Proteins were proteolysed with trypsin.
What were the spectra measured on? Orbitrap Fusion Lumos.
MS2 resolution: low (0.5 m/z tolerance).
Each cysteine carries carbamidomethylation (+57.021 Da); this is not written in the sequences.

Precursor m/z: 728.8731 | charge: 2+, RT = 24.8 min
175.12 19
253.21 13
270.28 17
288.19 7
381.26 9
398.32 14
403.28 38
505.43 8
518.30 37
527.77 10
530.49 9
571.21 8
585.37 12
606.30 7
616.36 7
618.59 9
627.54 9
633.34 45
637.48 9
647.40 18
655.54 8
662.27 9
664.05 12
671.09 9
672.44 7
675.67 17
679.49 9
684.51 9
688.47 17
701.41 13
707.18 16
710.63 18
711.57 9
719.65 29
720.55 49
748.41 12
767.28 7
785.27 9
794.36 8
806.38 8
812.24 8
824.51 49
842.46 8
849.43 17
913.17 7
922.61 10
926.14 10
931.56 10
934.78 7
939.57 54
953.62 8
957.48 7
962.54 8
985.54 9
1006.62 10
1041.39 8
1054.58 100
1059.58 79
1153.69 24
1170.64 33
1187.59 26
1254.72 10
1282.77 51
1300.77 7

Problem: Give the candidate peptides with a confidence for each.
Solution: LRQPLTDDDVER
Est. probability: 99%

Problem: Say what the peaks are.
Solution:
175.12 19 y_1
253.21 13 b_2-NH3
270.28 17 b_2
288.19 7 ?
381.26 9 b_3-NH3
398.32 14 b_3
403.28 38 y_3
505.43 8 ?
518.30 37 y_4
527.77 10 ?
530.49 9 y_9++
571.21 8 ?
585.37 12 y_10-H2O++
606.30 7 ?
616.36 7 y_5-NH3
618.59 9 ?
627.54 9 ?
633.34 45 y_5
637.48 9 ?
647.40 18 ?
655.54 8 ?
662.27 9 ?
664.05 12 ?
671.09 9 ?
672.44 7 y_11++
675.67 17 ?
679.49 9 ?
684.51 9 ?
688.47 17 ?
701.41 13 ?
707.18 16 ?
710.63 18 ?
711.57 9 ?
719.65 29 ?
720.55 49 ?
748.41 12 y_6
767.28 7 ?
785.27 9 ?
794.36 8 ?
806.38 8 b_7-H2O
812.24 8 ?
824.51 49 b_7
842.46 8 ?
849.43 17 y_7
913.17 7 ?
922.61 10 b_8-NH3
926.14 10 ?
931.56 10 ?
934.78 7 ?
939.57 54 b_8
953.62 8 ?
957.48 7 ?
962.54 8 y_8
985.54 9 ?
1006.62 10 ?
1041.39 8 ?
1054.58 100 b_9
1059.58 79 y_9
1153.69 24 b_10
1170.64 33 ?
1187.59 26 y_10
1254.72 10 a_11
1282.77 51 b_11
1300.77 7 ?

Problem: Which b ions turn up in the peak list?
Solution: b2, b3, b7, b8, b9, b10 and b11.

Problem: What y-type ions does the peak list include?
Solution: y1, y3, y4, y5, y6, y7, y8, y9, y10 and y11.

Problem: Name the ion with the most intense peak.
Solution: m/z 1054.58 is due to b_9, that is, the first 9 residues (LRQPLTDDD), charge 1+.

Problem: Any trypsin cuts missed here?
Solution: After R2; 1 in total.